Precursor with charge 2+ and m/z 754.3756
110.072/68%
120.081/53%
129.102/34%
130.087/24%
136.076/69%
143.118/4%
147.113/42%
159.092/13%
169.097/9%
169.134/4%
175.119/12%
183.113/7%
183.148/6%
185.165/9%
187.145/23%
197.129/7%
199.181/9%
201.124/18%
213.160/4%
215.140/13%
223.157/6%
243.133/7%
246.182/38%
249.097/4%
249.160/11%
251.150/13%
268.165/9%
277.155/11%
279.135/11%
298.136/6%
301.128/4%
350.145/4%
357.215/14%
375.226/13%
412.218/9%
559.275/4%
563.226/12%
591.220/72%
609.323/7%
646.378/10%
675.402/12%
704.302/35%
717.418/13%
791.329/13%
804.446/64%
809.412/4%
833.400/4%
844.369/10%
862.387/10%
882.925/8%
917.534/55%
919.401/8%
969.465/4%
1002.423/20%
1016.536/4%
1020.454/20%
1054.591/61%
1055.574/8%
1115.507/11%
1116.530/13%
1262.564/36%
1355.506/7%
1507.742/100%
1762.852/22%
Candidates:
#1 [Formyl]-DFYHLSAGTIEVK - toss-up, 60%
#2 another sequence or form - toss-up, 40%
Assigned peaks: [(110.072, "imm. H"), (120.081, "imm. F"), (129.102, "y1-H2O+"), (130.087, "y1-NH3+"), (136.076, "imm. Y"), (147.113, "y1+"), (183.113, "internal LS-H2O"), (187.145, "internal TI-CO"), (197.129, "internal TI-H2O"), (201.124, "internal LS"), (215.140, "internal TI"), (223.157, "internal HL-CO"), (243.133, "internal IE"), (246.182, "y2+"), (251.150, "internal HL"), (301.128, "internal YH"), (357.215, "y3-H2O+"), (375.226, "y3+"), (563.226, "a4+"), (591.220, "b4+"), (609.323, "y11++"), (646.378, "y6+"), (704.302, "b5+"), (717.418, "y7+"), (791.329, "b6+"), (804.446, "y8+"), (844.369, "b7-H2O+"), (862.387, "b7+"), (917.534, "y9+"), (919.401, "b8+"), (1002.423, "b9-H2O+"), (1020.454, "b9+"), (1054.591, "y10+"), (1115.507, "b10-H2O+"), (1262.564, "b11+"), (1507.742, "parent+")]

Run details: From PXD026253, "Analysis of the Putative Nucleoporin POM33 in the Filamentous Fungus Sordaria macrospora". The sample is from Sordaria macrospora. The sample: material: mycelium; medium: biomalt maize medium (BMM), liquid; time: 3 days growth; extract: anti-TagRFP-T pulldown, in-gel tryptic digest. Proteins were digested with trypsin. Instrument of acquisition: Q Exactive HF. Note that fragments of known charge are reported as if singly charged.